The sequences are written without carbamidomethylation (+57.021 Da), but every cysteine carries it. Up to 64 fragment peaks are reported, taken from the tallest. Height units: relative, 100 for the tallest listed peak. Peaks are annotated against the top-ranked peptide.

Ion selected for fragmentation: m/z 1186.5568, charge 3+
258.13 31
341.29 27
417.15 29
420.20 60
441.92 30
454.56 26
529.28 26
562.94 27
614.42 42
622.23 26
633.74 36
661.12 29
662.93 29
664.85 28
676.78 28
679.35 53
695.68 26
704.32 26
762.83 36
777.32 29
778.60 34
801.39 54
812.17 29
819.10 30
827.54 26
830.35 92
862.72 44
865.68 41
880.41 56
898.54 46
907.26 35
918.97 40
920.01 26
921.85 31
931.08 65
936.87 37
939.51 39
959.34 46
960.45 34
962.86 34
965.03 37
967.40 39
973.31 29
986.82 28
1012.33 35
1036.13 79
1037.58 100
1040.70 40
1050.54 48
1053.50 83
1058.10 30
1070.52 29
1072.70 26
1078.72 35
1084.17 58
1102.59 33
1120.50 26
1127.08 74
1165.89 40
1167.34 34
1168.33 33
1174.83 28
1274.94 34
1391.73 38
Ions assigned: nothing assigned
Leading candidate: no reliable match
Precursor neutral mass: 3556.649 Da

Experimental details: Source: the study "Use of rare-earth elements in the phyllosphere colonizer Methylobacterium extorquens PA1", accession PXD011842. The sample was obtained from Methylorubrum extorquens PA1. Experimental condition: strain: PA1; material: bacterial cells. Digestion enzyme: trypsin. Instrument = Orbitrap Fusion; fragmentation = HCD. The fragment scans are low resolution (about ±0.5 m/z).